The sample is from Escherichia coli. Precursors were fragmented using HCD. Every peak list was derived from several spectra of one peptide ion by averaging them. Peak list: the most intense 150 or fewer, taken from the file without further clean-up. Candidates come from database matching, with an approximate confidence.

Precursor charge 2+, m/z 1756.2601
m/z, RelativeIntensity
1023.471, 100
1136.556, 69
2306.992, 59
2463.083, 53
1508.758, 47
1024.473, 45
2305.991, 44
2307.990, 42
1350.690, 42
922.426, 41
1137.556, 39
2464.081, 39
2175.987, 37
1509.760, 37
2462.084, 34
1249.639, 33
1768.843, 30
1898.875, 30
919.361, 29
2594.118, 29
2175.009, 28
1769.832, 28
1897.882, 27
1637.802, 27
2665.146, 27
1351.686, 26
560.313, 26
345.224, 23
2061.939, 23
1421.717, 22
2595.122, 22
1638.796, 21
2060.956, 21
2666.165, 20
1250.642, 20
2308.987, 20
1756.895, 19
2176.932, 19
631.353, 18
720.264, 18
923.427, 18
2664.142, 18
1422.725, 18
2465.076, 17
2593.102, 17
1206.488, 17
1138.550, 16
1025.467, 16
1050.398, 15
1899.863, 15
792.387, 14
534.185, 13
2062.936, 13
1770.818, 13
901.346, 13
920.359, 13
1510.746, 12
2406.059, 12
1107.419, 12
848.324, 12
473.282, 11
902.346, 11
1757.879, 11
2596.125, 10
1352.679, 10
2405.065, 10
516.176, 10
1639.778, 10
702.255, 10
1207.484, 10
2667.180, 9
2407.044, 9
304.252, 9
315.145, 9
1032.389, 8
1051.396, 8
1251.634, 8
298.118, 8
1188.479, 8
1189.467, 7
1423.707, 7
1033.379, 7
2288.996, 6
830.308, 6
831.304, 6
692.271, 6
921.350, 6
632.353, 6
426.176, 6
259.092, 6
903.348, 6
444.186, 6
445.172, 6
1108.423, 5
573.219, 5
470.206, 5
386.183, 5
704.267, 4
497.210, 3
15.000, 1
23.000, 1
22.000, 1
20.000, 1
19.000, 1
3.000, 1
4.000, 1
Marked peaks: y3 (345.224), y4 (473.282), y5 (560.313), y6 (631.353), y8 (922.426), y9 (1023.471), y10 (1136.556), y11 (1249.639), y12 (1350.690), y13 (1421.717), y14 (1508.758), y15 (1637.802), y16 (1768.843), y17 (1897.882), y18 (2060.956), y19 (2175.009), y21 (2405.065), y22 (2462.084), b5 (534.185), b6 (720.264), b7 (848.324), b8 (919.361), b9 (1050.398), b10 (1107.419), b11 (1206.488), y20-NH3 (2288.996), b5-H2O (516.176), b6-H2O (702.255), b7-H2O (830.308), b8-H2O (901.346), b9-H2O (1032.389), b9-NH3 (1033.379), b11-H2O (1188.479), b11-NH3 (1189.467), a6 (692.271), int(EE) (259.092), int(WQ) (315.145), int(WQA) (386.183), int(EWQ-H2O) (426.176), int(EWQ) (444.186), int(EEW) (445.172), y6 isotope (632.353), b7-H2O isotope (831.304), b8-H2O isotope (902.346), b8-H2O 2nd isotope (903.348), b8 isotope (920.359), b8 2nd isotope (921.350), y8 isotope (923.427), y9 isotope (1024.473), y9 2nd isotope (1025.467), b9 isotope (1051.396), b10 isotope (1108.423), y10 isotope (1137.556), y10 2nd isotope (1138.550), b11 isotope (1207.484), y11 isotope (1250.642), y11 2nd isotope (1251.634), y12 isotope (1351.686), y12 2nd isotope (1352.679), y13 isotope (1422.725), y13 2nd isotope (1423.707), y14 isotope (1509.760), y14 2nd isotope (1510.746), y15 isotope (1638.796), y15 2nd isotope (1639.778), y16 isotope (1769.832), y16 2nd isotope (1770.818), y17 isotope (1898.875), y17 2nd isotope (1899.863), y18 isotope (2061.939), y18 2nd isotope (2062.936), y19 isotope (2175.987), y21 isotope (2406.059), y21 2nd isotope (2407.044), y22 isotope (2463.083), y22 2nd isotope (2464.081), y22 3rd isotope (2465.076)
Sequence: GSMEEWQAMGVMNYEMESATLLTMC[+57.0215]ASQGLR [near certain]
PTMs: carbamidomethylation on C25 | Monoisotopic mass: 3510.5056 Da | Matched intensity: 78% | Backbone bonds with an ion: 23 of 30 | Source protein: Uridine phosphorylase (udp, P12758) | Location: 182-212